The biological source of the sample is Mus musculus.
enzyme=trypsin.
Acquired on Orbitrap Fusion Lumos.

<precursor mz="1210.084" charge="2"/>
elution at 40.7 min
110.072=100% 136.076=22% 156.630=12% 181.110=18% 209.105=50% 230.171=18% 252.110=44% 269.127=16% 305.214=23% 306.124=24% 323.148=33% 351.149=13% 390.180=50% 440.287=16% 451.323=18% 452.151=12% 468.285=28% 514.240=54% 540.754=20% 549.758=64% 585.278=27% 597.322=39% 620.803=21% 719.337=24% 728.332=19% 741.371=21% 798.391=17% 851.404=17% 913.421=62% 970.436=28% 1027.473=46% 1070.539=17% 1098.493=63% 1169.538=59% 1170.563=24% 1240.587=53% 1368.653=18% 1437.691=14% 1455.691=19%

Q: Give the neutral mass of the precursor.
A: The expression (m/z − 1.00728) × 2 evaluates to 2418.153 Da.

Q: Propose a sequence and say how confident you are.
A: (tmtpro)-YEGSGDGGAAAQSLYIANHAY (0.99)

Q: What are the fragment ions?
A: H immonium 110.072; Y immonium 136.076; internal HA-CO 181.110; internal HA 209.105; internal NH 252.110; cleaved tag 305.214; internal ANH 323.148; y3 390.180; a1 440.287; b1 468.285; b2 597.322; b4 741.371; b5 798.391; y7 851.404; b6 913.421; b7 970.436; b8 1027.473; b9 1098.493; b10 1169.538; b11 1240.587; b12 1368.653; b13 1455.691

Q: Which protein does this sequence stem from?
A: Fructose-bisphosphate aldolase C (Aldoc, P05063), residues 343 to 363.